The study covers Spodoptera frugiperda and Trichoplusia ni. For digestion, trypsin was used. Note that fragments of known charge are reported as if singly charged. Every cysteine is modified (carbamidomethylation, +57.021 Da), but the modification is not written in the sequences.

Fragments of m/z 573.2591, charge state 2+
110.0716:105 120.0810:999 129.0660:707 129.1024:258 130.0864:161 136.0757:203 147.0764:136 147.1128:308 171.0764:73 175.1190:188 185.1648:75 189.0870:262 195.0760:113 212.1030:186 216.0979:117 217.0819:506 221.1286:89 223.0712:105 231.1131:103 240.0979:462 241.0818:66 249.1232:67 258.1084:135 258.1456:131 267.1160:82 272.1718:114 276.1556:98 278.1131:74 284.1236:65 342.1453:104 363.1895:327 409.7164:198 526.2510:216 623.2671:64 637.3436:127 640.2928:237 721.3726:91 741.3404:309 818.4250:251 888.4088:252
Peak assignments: [(120.0810, "imm F"), (217.0819, "int SE"), (240.0979, "b2-H2O"), (363.1895, "y3"), (741.3404, "y6"), (147.1128, "y1"), (189.0870, "int SE-CO"), (129.1024, "y1-H2O"), (888.4088, "y7"), (640.2928, "y5"), (526.2510, "y4"), (136.0757, "imm Y"), (130.0864, "y1-NH3"), (258.1084, "b2"), (258.1456, "y2-H2O"), (216.0979, "int TN"), (231.1131, "int FT-H2O"), (276.1556, "y2"), (221.1286, "int FT-CO"), (278.1131, "int NY"), (249.1232, "int FT"), (241.0818, "b2-NH3"), (623.2671, "y5-NH3")]
Best candidate: EQFTNYSEK [99%]
Modified residues: none | Elemental formula: C50H72N12O19 | Precursor mass error: -0.0 ppm | Intensity explained: 67% | Bond coverage: 7 of 8 | From protein: Pentatricopeptide repeat-containing protein 2, mitochondrial-like (LOC118265653, A0A2H1VPG8) | Residues: 54-62 | Order not fixed by the main ion series: E1-Q2